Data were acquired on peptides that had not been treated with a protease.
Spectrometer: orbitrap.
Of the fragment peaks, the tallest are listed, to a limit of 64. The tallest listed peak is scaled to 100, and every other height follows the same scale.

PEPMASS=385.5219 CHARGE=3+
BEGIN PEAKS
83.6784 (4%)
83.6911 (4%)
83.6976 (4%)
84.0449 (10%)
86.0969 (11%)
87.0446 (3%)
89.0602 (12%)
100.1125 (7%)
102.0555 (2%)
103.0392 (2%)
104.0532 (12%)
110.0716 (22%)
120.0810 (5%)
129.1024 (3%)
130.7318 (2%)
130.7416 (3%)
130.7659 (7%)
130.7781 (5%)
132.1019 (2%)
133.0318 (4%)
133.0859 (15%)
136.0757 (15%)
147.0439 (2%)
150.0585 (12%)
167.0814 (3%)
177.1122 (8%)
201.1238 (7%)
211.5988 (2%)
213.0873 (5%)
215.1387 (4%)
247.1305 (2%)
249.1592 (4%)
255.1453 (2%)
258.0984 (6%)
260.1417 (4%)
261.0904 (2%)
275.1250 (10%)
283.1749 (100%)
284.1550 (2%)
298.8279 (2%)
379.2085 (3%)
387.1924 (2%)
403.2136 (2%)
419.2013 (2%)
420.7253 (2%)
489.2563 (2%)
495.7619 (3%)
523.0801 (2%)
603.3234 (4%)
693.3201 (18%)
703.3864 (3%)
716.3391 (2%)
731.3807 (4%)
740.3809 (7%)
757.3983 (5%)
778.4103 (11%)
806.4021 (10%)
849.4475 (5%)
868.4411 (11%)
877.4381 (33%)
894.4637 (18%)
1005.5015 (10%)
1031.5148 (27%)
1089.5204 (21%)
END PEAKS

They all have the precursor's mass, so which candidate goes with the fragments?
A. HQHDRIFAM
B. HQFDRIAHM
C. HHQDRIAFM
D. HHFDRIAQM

D
b and y ions matched: 2 for A, 3 for B, 3 for C and 7 for D.

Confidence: 99%
Marked peaks: 84.0449 [immonium Q-NH3] | 86.0969 [immonium L/I] | 104.0532 [immonium M] | 110.0716 [immonium H] | 120.0810 [immonium F] | 150.0585 [y1+] | 211.5988 [b3++] | 247.1305 [a2+] | 261.0904 [y2-NH3+] | 275.1250 [b2+] | 419.2013 [internal-FDR] | 693.3201 [b5+] | 716.3391 [y6-NH3+] | 778.4103 [a6+] | 806.4021 [b6+] | 849.4475 [a7+] | 877.4381 [b7+] | 1005.5015 [b8+]